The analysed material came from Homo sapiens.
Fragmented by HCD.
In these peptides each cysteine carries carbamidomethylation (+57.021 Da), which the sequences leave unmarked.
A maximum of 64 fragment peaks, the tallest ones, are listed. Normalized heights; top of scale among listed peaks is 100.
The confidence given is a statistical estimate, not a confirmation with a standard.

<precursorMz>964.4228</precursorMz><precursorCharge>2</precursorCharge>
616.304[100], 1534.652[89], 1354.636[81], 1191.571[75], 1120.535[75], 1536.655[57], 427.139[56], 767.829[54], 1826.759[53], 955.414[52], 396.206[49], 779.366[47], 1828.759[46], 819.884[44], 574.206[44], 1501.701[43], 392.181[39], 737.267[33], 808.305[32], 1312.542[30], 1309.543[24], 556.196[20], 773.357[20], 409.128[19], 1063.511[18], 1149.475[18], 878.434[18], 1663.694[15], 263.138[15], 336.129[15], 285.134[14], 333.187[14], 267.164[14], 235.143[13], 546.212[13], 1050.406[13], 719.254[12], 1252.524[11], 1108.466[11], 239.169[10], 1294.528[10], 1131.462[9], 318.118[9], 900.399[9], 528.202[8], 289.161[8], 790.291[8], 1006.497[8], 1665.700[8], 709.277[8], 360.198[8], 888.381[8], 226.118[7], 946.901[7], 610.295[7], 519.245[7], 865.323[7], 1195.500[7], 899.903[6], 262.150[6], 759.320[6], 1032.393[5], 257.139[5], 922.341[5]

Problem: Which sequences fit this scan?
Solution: ECHFYAGGQVYPGEASR (0.99)

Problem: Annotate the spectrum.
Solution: 262.150: y2, 333.187: y3, 519.245: y5, 616.304: y6, 779.366: y7, 878.434: y8, 1006.497: y9, 1063.511: y10, 1120.535: y11, 1191.571: y12, 1354.636: y13, 1501.701: y14, 819.884: y15^2+, 899.903: y16^2+, 427.139: b3, 574.206: b4, 737.267: b5, 808.305: b6, 865.323: b7, 922.341: b8, 1050.406: b9, 1149.475: b10, 1312.542: b11, 409.128: b3-H2O, 556.196: b4-H2O, 719.254: b5-H2O, 790.291: b6-H2O, 1032.393: b9-H2O, 1131.462: b10-H2O, 1294.528: b11-H2O, 546.212: a4, 709.277: a5, 955.414: parent-H2O^2+, 235.143: VY-CO internal, 257.139: HF-CO internal, 263.138: VY internal, 285.134: HF internal, 900.399: y16^2+ iso1